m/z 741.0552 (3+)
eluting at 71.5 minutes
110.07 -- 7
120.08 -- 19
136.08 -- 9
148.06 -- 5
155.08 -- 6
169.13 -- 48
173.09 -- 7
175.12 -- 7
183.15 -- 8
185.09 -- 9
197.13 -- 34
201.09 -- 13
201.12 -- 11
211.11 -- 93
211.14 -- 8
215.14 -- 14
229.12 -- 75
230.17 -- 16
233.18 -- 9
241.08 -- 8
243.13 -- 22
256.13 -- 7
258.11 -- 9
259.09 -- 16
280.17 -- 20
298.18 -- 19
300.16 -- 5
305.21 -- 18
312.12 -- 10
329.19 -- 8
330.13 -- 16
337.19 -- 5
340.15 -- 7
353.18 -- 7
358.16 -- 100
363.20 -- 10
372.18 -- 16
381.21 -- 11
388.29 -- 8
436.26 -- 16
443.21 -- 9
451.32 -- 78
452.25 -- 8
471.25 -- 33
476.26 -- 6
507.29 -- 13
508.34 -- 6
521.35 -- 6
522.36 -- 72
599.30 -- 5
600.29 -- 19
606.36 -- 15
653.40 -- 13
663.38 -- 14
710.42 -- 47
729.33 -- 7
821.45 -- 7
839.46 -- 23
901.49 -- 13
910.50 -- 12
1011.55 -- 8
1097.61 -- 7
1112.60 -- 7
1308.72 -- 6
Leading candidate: [Acetyl]-SVELEEALPVTTAEGMAK[TMTpro]
Posterior probability: 0.99
Formula: C90[13C]7H162N20[15N]2O34S
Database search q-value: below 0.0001
Protein: Histone H1.10 (H1-10, Q92522)
Residues the ladder does not order: S1-V2, A7-L8, P9-V10
Ion assignments: int(TA-H2O) = 155.08, int(PV-CO) = 169.13, int(TA) = 173.09, int(LP-CO) = 183.15, int(PV) = 197.13, int(EA) = 201.09, a2 = 201.12, b2-H2O = 211.11, int(LP) = 211.14, int(EL-CO) = 215.14, b2 = 229.12, int(EE-H2O) = 241.08, int(EL) = 243.13, int(AEG) = 258.11, int(EE) = 259.09, int(PVT-H2O) = 280.17, int(PVT) = 298.18, whole tag = 305.21, int(EEA-H2O) = 312.12, int(EEA) = 330.13, b3-H2O = 340.15, b3 = 358.16, int(ELE) = 372.18, int(LEEA) = 443.21, y1 = 451.32, b4 = 471.25, y2 = 522.36, int(PVTTAE) = 599.30, b5 = 600.29, y3 = 653.40, y4 = 710.42, b6 = 729.33, y5-H2O = 821.45, y5 = 839.46, y6 = 910.50, y7 = 1011.55, y8 = 1112.60, y10 = 1308.72

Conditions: Source species: Homo sapiens. The sample: strain: LNCaP; material: nuclear lysate. Digest: trypsin. Spectra were recorded on Orbitrap Exploris 480 using HCD fragmentation.